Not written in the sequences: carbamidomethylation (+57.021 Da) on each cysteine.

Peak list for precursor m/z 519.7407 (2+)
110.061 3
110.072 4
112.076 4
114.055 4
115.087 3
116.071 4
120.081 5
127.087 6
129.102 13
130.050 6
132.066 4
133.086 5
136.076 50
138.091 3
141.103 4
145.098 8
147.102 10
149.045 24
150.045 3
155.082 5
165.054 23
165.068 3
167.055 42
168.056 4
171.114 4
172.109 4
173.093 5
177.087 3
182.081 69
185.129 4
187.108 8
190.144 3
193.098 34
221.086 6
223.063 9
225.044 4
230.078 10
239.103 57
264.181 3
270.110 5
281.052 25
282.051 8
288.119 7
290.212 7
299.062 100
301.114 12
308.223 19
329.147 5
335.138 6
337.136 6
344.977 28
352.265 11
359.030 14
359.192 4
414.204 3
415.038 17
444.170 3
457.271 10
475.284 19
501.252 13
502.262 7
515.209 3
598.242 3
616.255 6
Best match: ATDVNDALGY (confident)
Formula: C44H67N11O18; Share of listed intensity explained: 29%; Bond coverage: 5 of 9; From protein: Collagen alpha-1(VI) chain (COL6A1, P12109); Residues the ladder does not order: A1-T2, V4-D6, A7-L8
Peak labels:
Y immonium	136.08
a2+	145.10
b2-H2O+	155.08
b2+	173.09
y1+	182.08
y2+	239.10
b3-H2O+	270.11
b3+	288.12
NDA internal	301.11
DVN internal	329.15
DVND internal	444.17
b6-H2O+	598.24
b6+	616.26

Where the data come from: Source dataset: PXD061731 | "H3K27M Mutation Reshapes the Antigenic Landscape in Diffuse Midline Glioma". organism=Homo sapiens. Protease digestion: not performed. MS/MS on Orbitrap Exploris 480, fragmentation by HCD.